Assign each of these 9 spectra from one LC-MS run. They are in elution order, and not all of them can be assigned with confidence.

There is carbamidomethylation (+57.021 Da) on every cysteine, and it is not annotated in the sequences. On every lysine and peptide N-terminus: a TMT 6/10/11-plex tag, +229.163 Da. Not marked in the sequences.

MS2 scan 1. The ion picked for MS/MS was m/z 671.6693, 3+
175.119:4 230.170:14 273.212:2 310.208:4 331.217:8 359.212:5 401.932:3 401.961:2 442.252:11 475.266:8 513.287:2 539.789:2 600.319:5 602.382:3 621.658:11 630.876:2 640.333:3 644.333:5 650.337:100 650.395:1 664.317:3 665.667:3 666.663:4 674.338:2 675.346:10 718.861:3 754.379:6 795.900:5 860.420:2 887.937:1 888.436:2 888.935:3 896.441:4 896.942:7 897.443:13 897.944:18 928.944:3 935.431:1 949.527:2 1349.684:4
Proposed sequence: EM(ox)ASPSSESNESKR
Match confidence: very strong, 99%
Alternative assignments: none close
Explained intensity: 68%
Cleavages seen: 8 of 13
From protein: SEC23-interacting protein (Sec23ip, A6IA18)
Residues whose order the peaks leave open: P5-S7, S9-E11, S12-K13
Ion assignments:
175.119: y1
230.170: tag ion
310.208: y3^2
331.217: a1
359.212: b1
442.252: b2-64
475.266: y6^2
513.287: b3-64
539.789: y7^2
600.319: b4-64
602.382: y3-17
650.337: precursor-64^3
664.317: b4
665.667: precursor-18^3
675.346: y10^2
718.861: y11^2
754.379: y12^2
935.431: b7
949.527: y6
1349.684: y10

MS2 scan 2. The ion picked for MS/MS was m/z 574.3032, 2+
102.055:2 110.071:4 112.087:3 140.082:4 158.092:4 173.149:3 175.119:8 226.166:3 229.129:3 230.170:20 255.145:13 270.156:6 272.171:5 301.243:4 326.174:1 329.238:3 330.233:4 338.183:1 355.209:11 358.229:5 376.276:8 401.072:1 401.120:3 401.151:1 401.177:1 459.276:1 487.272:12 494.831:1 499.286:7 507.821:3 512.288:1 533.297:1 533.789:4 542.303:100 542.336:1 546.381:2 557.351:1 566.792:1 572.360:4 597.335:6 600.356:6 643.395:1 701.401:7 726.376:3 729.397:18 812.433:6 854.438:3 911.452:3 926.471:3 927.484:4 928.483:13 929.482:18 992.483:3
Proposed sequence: QEIEM(ox)PR
Match confidence: very strong, 99%
Alternative assignments: none close
Explained intensity: 67%
Cleavages seen: 6 of 6
From protein: Signal transducing adaptor family member 1 (Stap1, A0ABK0LV17)
Residues whose order the peaks leave open: none
Ion assignments:
102.055: imm(E)
112.087: imm(R-17)
158.092: y1-17
175.119: y1
230.170: tag ion
255.145: y2-17
272.171: y2
330.233: a1
355.209: y3-64
358.229: b1
459.276: a2
487.272: b2
542.303: precursor-64^2
572.360: a3
597.335: y5-64
600.356: b3
701.401: a4
726.376: y6-64
729.397: b4
812.433: b5-64

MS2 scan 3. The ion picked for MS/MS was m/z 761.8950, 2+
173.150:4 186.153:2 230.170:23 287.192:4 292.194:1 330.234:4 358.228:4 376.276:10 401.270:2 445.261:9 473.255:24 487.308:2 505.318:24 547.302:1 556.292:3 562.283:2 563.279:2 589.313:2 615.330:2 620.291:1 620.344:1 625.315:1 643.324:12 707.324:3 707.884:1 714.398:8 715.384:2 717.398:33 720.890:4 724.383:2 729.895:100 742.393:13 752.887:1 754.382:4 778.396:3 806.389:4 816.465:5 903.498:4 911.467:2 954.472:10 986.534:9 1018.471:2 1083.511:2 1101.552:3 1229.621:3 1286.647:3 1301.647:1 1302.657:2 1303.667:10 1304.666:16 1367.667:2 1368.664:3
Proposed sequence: GADM(ox)SVPDEK
Match confidence: very strong, 99%
Alternative assignments: none close
Explained intensity: 79%
Cleavages seen: 9 of 9
Residues whose order the peaks leave open: none
Ion assignments:
230.170: tag ion
287.192: b1
330.234: a2
358.228: b2
376.276: y1
445.261: a3
473.255: b3
487.308: y2-18
505.318: y2
556.292: b4-64
620.291: b4
620.344: y3
643.324: b5-64
707.324: b5
717.398: y4
729.895: precursor-64^2
742.393: b6-64
752.887: precursor-18^2
778.396: a6
806.389: b6
816.465: y5
903.498: y6
954.472: b8-64
986.534: y7-64
1018.471: b8
1083.511: b9-64

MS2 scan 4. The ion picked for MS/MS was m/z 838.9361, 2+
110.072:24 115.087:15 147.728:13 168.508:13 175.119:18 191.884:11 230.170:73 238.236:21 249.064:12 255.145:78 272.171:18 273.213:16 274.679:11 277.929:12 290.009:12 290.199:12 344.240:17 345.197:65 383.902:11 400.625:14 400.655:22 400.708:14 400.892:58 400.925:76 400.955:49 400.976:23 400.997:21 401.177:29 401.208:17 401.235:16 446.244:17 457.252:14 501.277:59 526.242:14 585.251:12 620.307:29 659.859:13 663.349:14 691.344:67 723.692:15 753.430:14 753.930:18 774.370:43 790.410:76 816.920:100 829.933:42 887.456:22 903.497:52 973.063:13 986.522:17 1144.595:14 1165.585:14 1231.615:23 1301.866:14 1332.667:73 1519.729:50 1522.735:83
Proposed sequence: DTSSAVLSGEGATPR
Match confidence: very strong, 99%
Alternative assignments: none close
Explained intensity: 47%
Cleavages seen: 10 of 14
From protein: Period circadian protein homolog 1 (Per1, Q8CHI5)
Residues whose order the peaks leave open: S8-E10, G11-T13
Ion assignments:
175.119: y1
230.170: tag ion
255.145: y2-17
272.171: y2
345.197: b1
446.244: b2
501.277: y5
620.307: b4
663.349: a5
691.344: b5
774.370: y8
790.410: b6
829.933: precursor-18^2
887.456: y9
903.497: b7
986.522: y10
1144.595: y12
1231.615: y13
1332.667: y14

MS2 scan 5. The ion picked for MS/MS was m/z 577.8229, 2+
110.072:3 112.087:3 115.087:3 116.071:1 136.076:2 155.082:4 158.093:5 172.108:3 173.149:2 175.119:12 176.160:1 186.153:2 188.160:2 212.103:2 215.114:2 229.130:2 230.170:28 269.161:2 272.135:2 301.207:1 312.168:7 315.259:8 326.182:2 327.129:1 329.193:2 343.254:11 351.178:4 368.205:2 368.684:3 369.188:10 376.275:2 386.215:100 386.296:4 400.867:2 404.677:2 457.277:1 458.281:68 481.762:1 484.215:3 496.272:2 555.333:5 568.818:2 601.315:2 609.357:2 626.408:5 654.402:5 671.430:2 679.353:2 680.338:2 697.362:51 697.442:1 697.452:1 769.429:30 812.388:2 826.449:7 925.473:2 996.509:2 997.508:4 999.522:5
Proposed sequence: LDPVDGPGR
Match confidence: very strong, 99%
Alternative assignments: none close
Explained intensity: 85%
Cleavages seen: 7 of 8
Residues whose order the peaks leave open: P7-G8
Ion assignments:
112.087: imm(R-17)
155.082: int GP
158.093: y1-17
175.119: y1
212.103: int GPG
215.114: y2-17
230.170: tag ion
312.168: y3-17
315.259: a1
327.129: int DGPG
329.193: y3
343.254: b1
368.205: y4-18
369.188: y4-17
386.215: y4
458.281: b2
484.215: y5-17
555.333: b3
568.818: precursor-18^2
626.408: a4
654.402: b4
679.353: y7-18
680.338: y7-17
697.362: y7
769.429: b5
812.388: y8
826.449: b6

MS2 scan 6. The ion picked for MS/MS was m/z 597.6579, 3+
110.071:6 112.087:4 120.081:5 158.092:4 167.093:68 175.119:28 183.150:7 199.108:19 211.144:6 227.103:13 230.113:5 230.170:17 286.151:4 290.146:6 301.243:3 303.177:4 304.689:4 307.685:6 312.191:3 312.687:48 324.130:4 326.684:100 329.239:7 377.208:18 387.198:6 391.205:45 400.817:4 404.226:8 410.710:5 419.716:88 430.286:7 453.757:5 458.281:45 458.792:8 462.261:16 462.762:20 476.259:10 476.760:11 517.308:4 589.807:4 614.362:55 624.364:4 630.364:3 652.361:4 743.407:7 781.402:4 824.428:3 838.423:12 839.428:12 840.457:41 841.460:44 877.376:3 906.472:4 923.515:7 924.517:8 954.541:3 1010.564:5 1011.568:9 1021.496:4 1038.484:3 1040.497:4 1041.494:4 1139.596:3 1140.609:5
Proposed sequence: DVAVPEIEGEM(ox)K
Match confidence: very weak, 35%
Alternative assignments: none close
Ion assignments:
230.170: tag ion
326.684: y3^2
410.710: y5-18^2
419.716: y5^2
476.259: y6^2
476.760: y6^2 M+1
614.362: b4
652.361: y3
838.423: y5
839.428: y5 M+1
840.457: b6
841.460: b6 M+1

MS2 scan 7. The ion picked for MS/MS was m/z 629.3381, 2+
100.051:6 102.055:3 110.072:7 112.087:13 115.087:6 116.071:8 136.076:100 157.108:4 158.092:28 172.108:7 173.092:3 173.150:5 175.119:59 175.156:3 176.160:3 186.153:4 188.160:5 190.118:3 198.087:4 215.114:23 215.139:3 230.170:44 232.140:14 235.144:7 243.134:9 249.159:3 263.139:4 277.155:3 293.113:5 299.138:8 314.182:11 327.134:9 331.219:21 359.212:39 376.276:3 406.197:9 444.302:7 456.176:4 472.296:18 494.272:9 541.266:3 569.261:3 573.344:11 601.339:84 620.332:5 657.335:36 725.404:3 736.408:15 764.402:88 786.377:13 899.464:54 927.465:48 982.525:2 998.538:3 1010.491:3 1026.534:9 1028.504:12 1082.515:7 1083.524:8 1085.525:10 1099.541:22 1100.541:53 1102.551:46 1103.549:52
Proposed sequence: ELEYYVGR
Match confidence: very strong, 99%
Alternative assignments: none close
Explained intensity: 73%
Cleavages seen: 7 of 7
From protein: NPC intracellular cholesterol transporter 1 (Npc1, G3V7K5)
Residues whose order the peaks leave open: none
Ion assignments:
102.055: imm(E)
112.087: imm(R-17)
136.076: imm(Y)
157.108: y1-18
158.092: y1-17
175.119: y1
215.114: y2-17
215.139: int LE-28
230.170: tag ion
232.140: y2
235.144: int YV-28
243.134: int LE
263.139: int YV
293.113: int EY
299.138: int YY-28
314.182: y3-17
327.134: int YY
331.219: a1
359.212: b1
406.197: int LEY
444.302: a2
456.176: int EYY
472.296: b2
494.272: y4
569.261: int LEYY
573.344: a3
601.339: b3
620.332: precursor-18^2
657.335: y5
736.408: a4
764.402: b4
786.377: y6
899.464: y7
927.465: b5
998.538: a6
1026.534: b6

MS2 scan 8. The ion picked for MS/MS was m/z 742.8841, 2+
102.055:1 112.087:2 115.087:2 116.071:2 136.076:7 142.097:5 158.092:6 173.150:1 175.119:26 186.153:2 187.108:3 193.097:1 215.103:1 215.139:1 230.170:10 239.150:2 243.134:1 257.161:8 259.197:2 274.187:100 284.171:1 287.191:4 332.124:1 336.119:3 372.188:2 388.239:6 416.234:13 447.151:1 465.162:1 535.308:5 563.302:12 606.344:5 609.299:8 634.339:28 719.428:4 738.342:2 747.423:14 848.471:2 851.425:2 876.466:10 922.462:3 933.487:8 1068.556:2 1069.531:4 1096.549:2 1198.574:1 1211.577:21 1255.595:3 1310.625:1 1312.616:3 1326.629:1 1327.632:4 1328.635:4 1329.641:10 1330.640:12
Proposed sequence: GEFAIEGYDVR
Match confidence: very strong, 99%
Alternative assignments: none close
Explained intensity: 85%
Cleavages seen: 10 of 10
From protein: Src kinase-associated phosphoprotein 2 (Skap2, Q920G0)
Residues whose order the peaks leave open: none
Ion assignments:
102.055: imm(E)
112.087: imm(R-17)
136.076: imm(Y)
158.092: y1-17
175.119: y1
187.108: int DV-28
215.103: int DV
215.139: int IE-28
230.170: tag ion
243.134: int IE
257.161: y2-17
259.197: a1
274.187: y2
287.191: b1
336.119: int GYD
372.188: y3-17
388.239: a2
416.234: b2
465.162: int EGYD
535.308: a3
563.302: b3
606.344: a4
609.299: y5
634.339: b4
719.428: a5
738.342: y6
747.423: b5
848.471: a6
851.425: y7
876.466: b6
922.462: y8
933.487: b7
1068.556: a8
1069.531: y9
1096.549: b8
1198.574: y10
1211.577: b9

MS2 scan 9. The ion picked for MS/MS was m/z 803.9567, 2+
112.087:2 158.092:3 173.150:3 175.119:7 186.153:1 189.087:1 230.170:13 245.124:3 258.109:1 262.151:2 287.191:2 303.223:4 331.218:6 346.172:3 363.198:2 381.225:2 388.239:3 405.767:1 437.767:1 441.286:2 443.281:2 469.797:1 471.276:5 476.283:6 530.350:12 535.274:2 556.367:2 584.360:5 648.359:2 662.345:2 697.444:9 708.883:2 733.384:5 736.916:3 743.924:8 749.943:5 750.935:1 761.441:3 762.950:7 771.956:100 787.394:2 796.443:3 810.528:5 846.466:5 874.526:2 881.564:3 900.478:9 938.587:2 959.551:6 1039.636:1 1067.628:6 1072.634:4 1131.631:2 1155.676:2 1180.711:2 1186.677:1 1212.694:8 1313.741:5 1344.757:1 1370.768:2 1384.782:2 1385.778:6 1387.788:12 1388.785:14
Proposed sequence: TGM(ox)ILLAGEITSR
Match confidence: very strong, 99%
Alternative assignments: none close
Explained intensity: 67%
Cleavages seen: 11 of 12
Residues whose order the peaks leave open: G8-E9
Ion assignments:
112.087: imm(R-17)
158.092: y1-17
175.119: y1
230.170: tag ion
245.124: y2-17
258.109: int AGE
262.151: y2
303.223: a1
331.218: b1
346.172: y3-17
363.198: y3
388.239: b2
471.276: y9-18^2
476.283: y4
535.274: b3
584.360: b4-64
648.359: b4
662.345: y6
697.444: b5-64
733.384: y7
761.441: b5
771.956: precursor-64^2
810.528: b6-64
846.466: y8
874.526: b6
881.564: b7-64
938.587: b8-64
959.551: y9
1067.628: b9-64
1072.634: y10
1131.631: b9
1155.676: y11-64
1180.711: b10-64
1212.694: y12-64

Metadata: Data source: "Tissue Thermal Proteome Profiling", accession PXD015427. Sampled organism(s): Rattus norvegicus. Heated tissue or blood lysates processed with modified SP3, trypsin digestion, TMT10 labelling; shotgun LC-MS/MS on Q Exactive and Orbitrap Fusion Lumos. Digestion enzyme: trypsin. Fragmented by HCD.